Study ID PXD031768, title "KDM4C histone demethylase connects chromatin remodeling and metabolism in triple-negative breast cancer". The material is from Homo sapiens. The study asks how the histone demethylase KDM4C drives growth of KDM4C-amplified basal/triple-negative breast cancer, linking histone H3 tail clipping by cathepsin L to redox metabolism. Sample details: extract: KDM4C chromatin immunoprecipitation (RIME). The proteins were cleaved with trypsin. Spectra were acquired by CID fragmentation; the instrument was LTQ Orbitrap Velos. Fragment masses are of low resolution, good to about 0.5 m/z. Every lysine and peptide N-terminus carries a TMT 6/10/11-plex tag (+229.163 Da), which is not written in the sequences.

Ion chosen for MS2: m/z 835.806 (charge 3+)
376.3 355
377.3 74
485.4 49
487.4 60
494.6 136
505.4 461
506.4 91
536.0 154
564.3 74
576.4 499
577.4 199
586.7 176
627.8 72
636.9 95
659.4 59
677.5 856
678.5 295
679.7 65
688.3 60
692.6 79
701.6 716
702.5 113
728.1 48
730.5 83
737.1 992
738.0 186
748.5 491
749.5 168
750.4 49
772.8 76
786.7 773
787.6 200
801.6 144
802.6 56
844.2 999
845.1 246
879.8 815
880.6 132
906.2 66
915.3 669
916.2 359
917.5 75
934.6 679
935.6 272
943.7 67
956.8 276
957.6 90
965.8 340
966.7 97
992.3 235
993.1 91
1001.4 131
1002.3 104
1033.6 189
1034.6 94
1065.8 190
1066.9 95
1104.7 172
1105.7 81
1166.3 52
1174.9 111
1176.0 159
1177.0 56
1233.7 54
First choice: TLKGET(-h2o)TTEAVDAATAEK - very weak; alternatively TLKGE(-h2o)TTTEAVDAATAEK - very weak; alternatively T(-h2o)LKGETTTEAVDAATAEK - very weak; alternatively TLKGETT(-h2o)TEAVDAATAEK - very weak
The peaks do not settle the modification site.
From protein: Immunoglobulin G-binding protein G (spg, P06654)
Species: Streptococcus sp.
Observed mass: 2504.396 Da
Fragment assignments (best match): 376.3: y_1, 377.3: y_1 13C, 487.4: y_2-H2O, 494.6: b_5++, 505.4: y_2, 506.4: y_2 13C, 536.0: b_6++, 576.4: y_3, 577.4: y_3 13C, 586.7: b_7++, 636.9: b_8++, 677.5: y_4, 678.5: y_4 13C, 688.3: y_16+++, 692.6: b_9-H2O++, 701.6: b_9++, 728.1: b_10-H2O++, 730.5: y_5-H2O, 737.1: b_10++, 748.5: y_5, 749.5: y_5 13C, 786.7: b_11++, 801.6: b_3, 802.6: b_3 13C, 844.2: b_12++, 879.8: b_13++, 906.2: b_14-H2O++, 915.3: b_14++, 917.5: y_7-NH3, 934.6: y_7, 935.6: y_7 13C, 956.8: b_15-H2O++, 965.8: b_15++, 992.3: b_16-H2O++, 1001.4: b_16++, 1033.6: y_8, 1034.6: y_8 13C, 1065.8: b_17++, 1104.7: y_9, 1105.7: y_9 13C, 1233.7: y_10